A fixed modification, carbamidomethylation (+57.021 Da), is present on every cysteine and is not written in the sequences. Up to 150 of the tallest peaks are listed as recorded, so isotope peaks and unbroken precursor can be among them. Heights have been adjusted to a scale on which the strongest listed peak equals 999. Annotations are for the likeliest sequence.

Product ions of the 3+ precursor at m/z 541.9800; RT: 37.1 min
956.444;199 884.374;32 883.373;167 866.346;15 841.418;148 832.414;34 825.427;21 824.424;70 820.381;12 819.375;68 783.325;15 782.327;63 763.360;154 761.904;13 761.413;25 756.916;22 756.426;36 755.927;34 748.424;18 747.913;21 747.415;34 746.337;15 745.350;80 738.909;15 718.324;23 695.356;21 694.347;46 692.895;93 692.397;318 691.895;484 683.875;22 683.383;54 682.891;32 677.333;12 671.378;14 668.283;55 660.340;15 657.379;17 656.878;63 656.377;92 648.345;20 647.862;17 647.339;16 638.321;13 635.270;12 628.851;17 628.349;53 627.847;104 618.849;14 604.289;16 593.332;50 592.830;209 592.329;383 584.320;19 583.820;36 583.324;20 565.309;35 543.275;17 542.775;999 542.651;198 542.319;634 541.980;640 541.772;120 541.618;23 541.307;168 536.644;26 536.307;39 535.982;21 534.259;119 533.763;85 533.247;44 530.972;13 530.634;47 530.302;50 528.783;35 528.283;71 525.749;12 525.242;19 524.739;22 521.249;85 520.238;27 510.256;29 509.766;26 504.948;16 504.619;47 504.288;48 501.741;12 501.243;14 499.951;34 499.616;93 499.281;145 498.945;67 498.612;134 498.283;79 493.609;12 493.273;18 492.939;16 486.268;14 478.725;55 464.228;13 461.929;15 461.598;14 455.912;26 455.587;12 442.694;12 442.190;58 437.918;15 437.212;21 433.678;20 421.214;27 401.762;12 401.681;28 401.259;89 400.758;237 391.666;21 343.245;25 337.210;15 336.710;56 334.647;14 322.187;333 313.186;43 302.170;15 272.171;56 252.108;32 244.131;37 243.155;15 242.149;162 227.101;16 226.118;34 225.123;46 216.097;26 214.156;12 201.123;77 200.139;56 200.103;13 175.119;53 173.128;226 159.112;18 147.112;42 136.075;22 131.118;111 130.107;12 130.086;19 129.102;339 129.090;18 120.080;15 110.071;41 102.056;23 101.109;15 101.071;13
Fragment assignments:
147.112  y1 +K
343.245  y5++
400.758  y6++ +D
592.329  y10++
656.377  y11++ +K
437.918  y11+++
691.895  y12++ +A
461.598  y12+++
755.927  y13++ +Q
504.288  y13+++
242.149  b2 +LQ
313.186  b3 +A
824.424  b8
129.102  y1-H2O
130.086  y1-NH3
200.139  y3-NH3++
583.324  y10-H2O++
583.820  y10-NH3++
647.862  y11-NH3++
682.891  y12-H2O++
683.383  y12-NH3++
747.415  y13-NH3++
225.123  b2-NH3
214.156  a2
535.982  p-H2O+++
536.307  p-NH3+++
541.980  p+++
101.071  immonium Q
101.109  immonium K
130.107  y1-H2O isotope
243.155  b2 isotope
401.259  y6++ isotope
401.762  y6++ 2nd isotope
461.929  y12+++ isotope
504.619  y13+++ isotope
536.644  p-NH3+++ isotope
542.319  p+++ isotope
542.651  p+++ 2nd isotope
584.320  y10-NH3++ isotope
592.830  y10++ isotope
593.332  y10++ 2nd isotope
656.878  y11++ isotope
657.379  y11++ 2nd isotope
692.397  y12++ isotope
692.895  y12++ 2nd isotope
747.913  y13-NH3++ isotope
756.426  y13++ isotope
825.427  b8 isotope
Assignment: LQAKPNGDDRLLRK, probability 0.99
Molecular formula: C69H122N24O21
Calculated monoisotopic mass: 1622.9216 Da
Share of listed intensity explained: 46%
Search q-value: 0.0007
Species: Bacteroides intestinalis
Measured neutral mass: 1622.918 Da
Order taken from the database: P5-D8, R10-R13
Probable second peptide in the scan: KDFEKDFR [z=2] - y1 175.119, b2 244.131, y2 322.187, y3 437.212, b4 520.238, y4 565.309, y5 694.347, b6 763.360, y6 841.418, y7 956.444

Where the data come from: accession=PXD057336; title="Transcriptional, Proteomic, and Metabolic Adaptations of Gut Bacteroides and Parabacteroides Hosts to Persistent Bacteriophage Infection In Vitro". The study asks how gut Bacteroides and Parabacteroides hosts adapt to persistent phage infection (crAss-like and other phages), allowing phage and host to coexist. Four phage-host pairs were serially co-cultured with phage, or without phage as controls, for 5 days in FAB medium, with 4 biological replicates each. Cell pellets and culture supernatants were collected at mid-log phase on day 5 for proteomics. Proteolytic enzyme: trypsin. How were the spectra acquired? On Orbitrap Exploris 480, using HCD.